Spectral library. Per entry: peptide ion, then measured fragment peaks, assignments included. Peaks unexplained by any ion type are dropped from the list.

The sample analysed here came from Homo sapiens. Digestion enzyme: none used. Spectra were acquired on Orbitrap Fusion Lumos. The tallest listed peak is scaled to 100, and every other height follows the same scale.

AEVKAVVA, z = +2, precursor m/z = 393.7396
[102.06, 9] immonium E
[171.11, 5] y(2)-H2O
[173.09, 38] a(2)
[189.12, 15] y(2)
[201.09, 41] b(2)
[270.18, 7] y(3)-H2O
[299.21, 17] VKA internal
[300.16, 12] b(3)
[398.28, 24] VKAV internal
[410.24, 5] b(4)-H2O
[428.25, 12] b(4)
[481.28, 16] b(5)-H2O
[487.33, 11] y(5)
[499.29, 71] b(5)
[570.36, 19] a(6)
[586.39, 8] y(6)
[598.36, 100] b(6)
Est. probability: 95%

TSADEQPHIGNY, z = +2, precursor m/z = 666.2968
[110.07, 6] immonium H
[131.08, 4] SA-CO internal
[136.08, 12] immonium Y
[159.08, 4] SA internal
[161.09, 29] a(2)
[171.08, 16] b(2)-H2O
[182.08, 8] y(1)
[187.07, 3] AD internal
[189.09, 29] b(2)
[235.12, 7] PH internal
[242.11, 20] b(3)-H2O
[245.08, 4] DE internal
[258.11, 3] EQ internal
[260.12, 3] b(3)
[274.10, 5] SAD internal
[296.12, 3] y(2)
[316.12, 3] ADE internal
[348.20, 2] PHI internal
[357.14, 3] b(4)-H2O
[373.14, 3] DEQ internal
[375.15, 10] b(4)
[403.15, 3] SADE internal
[444.17, 4] ADEQ internal
[466.23, 6] y(4)
[504.20, 5] b(5)
[519.27, 3] PHIGN internal
[603.29, 11] y(5)
[614.24, 4] b(6)-H2O
[615.78, 3] y(11)++
[632.25, 6] b(6)
[683.32, 4] y(6)-NH3
[700.34, 100] y(6)
[811.38, 13] y(7)-NH3
[828.40, 15] y(7)
[866.37, 4] b(8)
[939.43, 9] y(8)-H2O
[957.45, 30] y(8)
[979.45, 5] b(9)
[1036.47, 3] b(10)
[1055.45, 8] y(9)-NH3
[1072.47, 67] y(9)
[1125.50, 3] y(10)-H2O
[1126.49, 8] y(10)-NH3
[1143.51, 91] y(10)
[1212.53, 5] y(11)-H2O
[1230.54, 16] y(11)
[1331.59, 8] precursor
Est. probability: 99%

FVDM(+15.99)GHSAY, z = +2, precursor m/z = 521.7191
[104.05, 3] immonium M
[110.07, 4] immonium H
[120.08, 55] immonium F
[136.08, 5] immonium Y
[182.08, 9] y(1)
[219.15, 77] a(2)
[247.14, 20] b(2)
[253.12, 3] y(2)
[362.17, 4] b(3)
[395.66, 4] b(7)++
[429.16, 6] M(+15.99)GHS internal
[457.15, 9] DM(+15.99)GH internal
[477.21, 3] y(4)
[534.23, 4] y(5)
[675.29, 3] a(6)
[681.27, 13] y(6)
[703.29, 3] b(6)
[732.30, 26] y(7)-CH4SO
[772.31, 5] b(7)-H2O
[778.29, 15] y(7)-H2O
[796.30, 100] y(7)
[831.37, 8] y(8)-CH4SO
[843.35, 3] b(8)-H2O
[861.36, 6] b(8)
[895.36, 22] y(8)
[1042.43, 11] precursor
Est. probability: 99%

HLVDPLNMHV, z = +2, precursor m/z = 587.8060
[104.05, 2] immonium M
[110.07, 36] immonium H
[223.16, 28] a(2)
[251.15, 47] b(2)
[255.15, 21] y(2)
[269.11, 3] MH internal
[325.19, 2] PLN internal
[332.21, 8] b(3)-H2O
[350.22, 7] b(3)
[386.19, 3] y(3)
[395.22, 2] b(7)++
[456.23, 2] PLNM internal
[465.25, 22] b(4)
[500.23, 4] y(4)
[593.29, 7] PLNMH internal
[675.38, 5] b(6)
[710.37, 53] y(6)
[789.43, 15] b(7)
[807.39, 5] y(7)-H2O
[825.40, 17] y(7)
[892.47, 3] a(8)
[906.45, 2] y(8)-H2O
[907.44, 2] y(8)-NH3
[920.47, 38] b(8)
[924.46, 49] y(8)
[1029.53, 11] a(9)
[1037.55, 22] y(9)
[1057.53, 14] b(9)
[1174.61, 100] precursor
Est. probability: 99%

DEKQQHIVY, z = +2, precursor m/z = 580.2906
[101.07, 1] immonium Q
[102.06, 3] immonium E
[110.07, 2] immonium H
[136.08, 3] immonium Y
[182.08, 7] y(1)
[185.17, 3] IV-CO internal
[213.16, 3] IV internal
[217.08, 7] a(2)
[245.08, 5] b(2)
[251.15, 2] HI internal
[281.15, 19] y(2)
[431.22, 4] b(7)-H2O++
[483.22, 2] b(4)-H2O
[501.23, 2] b(4)
[513.77, 2] y(8)-H2O++
[522.28, 2] KQQH internal
[531.29, 5] y(4)
[629.29, 7] b(5)
[738.36, 24] a(6)
[748.34, 2] b(6)-H2O
[749.32, 3] b(6)-NH3
[766.35, 100] b(6)
[787.41, 5] y(6)
[851.44, 39] a(7)
[861.43, 2] b(7)-H2O
[862.41, 8] b(7)-NH3
[879.44, 93] b(7)
[915.51, 14] y(7)
[950.51, 15] a(8)
[961.48, 6] b(8)-NH3
[978.50, 41] b(8)
[1044.55, 12] y(8)
[1159.58, 69] precursor
Est. probability: 99%